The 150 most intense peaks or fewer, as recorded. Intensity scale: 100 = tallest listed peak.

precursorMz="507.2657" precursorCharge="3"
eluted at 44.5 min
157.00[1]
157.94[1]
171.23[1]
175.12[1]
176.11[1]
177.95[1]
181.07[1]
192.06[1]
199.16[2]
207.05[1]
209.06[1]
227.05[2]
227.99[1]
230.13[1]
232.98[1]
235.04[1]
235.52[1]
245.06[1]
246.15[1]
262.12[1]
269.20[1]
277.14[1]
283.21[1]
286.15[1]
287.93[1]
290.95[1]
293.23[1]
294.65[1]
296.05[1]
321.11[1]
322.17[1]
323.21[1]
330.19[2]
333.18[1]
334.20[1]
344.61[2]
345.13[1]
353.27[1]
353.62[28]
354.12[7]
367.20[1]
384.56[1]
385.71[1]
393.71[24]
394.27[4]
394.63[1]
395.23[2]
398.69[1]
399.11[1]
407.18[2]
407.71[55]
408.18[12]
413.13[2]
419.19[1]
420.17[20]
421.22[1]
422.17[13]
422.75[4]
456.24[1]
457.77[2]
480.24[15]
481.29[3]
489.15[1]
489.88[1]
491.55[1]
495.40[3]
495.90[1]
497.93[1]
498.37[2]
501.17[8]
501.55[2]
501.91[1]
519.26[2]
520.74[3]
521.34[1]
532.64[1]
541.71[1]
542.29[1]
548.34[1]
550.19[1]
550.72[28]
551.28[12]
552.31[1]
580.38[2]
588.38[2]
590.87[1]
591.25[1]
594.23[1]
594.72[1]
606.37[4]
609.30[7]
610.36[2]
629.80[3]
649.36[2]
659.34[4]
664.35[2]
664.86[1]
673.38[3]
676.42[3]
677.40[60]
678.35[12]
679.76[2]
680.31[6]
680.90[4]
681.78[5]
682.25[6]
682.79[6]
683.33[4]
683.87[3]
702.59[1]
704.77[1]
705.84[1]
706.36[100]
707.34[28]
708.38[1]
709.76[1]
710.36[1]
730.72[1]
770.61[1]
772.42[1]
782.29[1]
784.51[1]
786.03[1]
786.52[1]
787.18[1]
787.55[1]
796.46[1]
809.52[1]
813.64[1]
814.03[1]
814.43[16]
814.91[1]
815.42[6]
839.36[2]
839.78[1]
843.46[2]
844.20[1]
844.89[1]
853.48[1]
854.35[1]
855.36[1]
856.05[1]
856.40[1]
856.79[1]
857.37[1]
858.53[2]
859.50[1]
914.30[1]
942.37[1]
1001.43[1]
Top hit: [TMTpro]-DVSAHPEFASR
ID confidence: 99%
Lower-ranked matches: n/a
Elemental formula: C60[13C]7H103N17[15N]2O21; Monoisotopic mass: 1518.7751 Da; Precursor mass error: +0.1 ppm; Share of listed intensity explained: 67%; Bond coverage: 9 of 10; Peptide ends: one end was not made by the enzyme; Order not shown by the fragments: F8-A9
Explained peaks: {"353.62": "y6++", "407.71": "b5++", "420.17": "b1+", "421.22": "b1+ isotope", "422.17": "y7++", "480.24": "y4+", "481.29": "y4+ isotope", "519.26": "b2+", "520.74": "b7++", "550.72": "y10++", "588.38": "b3-H2O+", "606.37": "b3+", "609.30": "y5+", "610.36": "y5+ isotope", "629.80": "b9++", "649.36": "a4+", "659.34": "b4-H2O+", "673.38": "b10++", "677.40": "b4+", "678.35": "b4+ isotope", "706.36": "y6+", "707.34": "y6+ isotope", "814.43": "b5+"}

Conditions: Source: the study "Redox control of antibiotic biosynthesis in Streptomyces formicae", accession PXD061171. The sample comes from Streptomyces formicae. Conditions of this sample: material: whole-cell biomass; medium: SFM agar; time: 5 days growth. Digest: trypsin. Spectra were recorded on Orbitrap Eclipse using CID fragmentation. Fragment m/z values are accurate only to about 0.5.